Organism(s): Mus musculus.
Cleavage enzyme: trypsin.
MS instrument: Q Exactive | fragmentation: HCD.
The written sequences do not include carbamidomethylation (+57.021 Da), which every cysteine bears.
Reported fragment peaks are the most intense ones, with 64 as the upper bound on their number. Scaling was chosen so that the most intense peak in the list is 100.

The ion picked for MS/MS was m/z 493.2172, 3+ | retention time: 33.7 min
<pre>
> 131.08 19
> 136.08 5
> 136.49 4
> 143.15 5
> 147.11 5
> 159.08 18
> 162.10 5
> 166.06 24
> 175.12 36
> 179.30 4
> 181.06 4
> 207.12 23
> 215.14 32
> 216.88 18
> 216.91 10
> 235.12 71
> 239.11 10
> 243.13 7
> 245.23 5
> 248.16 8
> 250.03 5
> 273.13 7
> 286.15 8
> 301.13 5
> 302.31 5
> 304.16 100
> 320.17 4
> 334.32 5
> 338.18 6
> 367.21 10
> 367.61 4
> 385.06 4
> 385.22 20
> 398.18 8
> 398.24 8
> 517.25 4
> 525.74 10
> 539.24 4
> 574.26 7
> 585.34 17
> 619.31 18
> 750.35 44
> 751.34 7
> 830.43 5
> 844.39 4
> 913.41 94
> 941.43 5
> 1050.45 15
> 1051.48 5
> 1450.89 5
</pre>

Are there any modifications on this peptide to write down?
Nope.

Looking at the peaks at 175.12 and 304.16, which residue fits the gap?
The difference is 129.04, which corresponds to glutamate (E), residue mass 129.04.

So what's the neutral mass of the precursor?
Using (m/z − 1.00728) × 3, the mass is 1476.630 Da.

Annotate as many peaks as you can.
  175.12 y1 +R
  304.16 y2 +E
  619.31 y5 +SLD
  750.35 y6 +M
  913.41 y7 +Y
  525.74 y8²⁺ +H
  574.26 y9²⁺ +P
  159.08 b2 +AS
  286.15 y2-H2O
  131.08 a2
  207.12 internal PH-CO
  235.12 internal PH
  273.13 internal HY-CO
  301.13 internal HY
  398.18 internal PHY
  136.08 immonium Y

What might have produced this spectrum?
1) ASGDPHYMSLDER (confidence 0.99)

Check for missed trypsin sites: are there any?
None were missed.

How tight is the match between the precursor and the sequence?
The mass error is -0.4 ppm, as the calculated m/z is 493.2174.

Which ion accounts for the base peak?
That's y2 at m/z 304.16, in other words the last 2 residues (ER), charge 1+.

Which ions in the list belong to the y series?
y1, y2, y5, y6, y7, y8 and y9.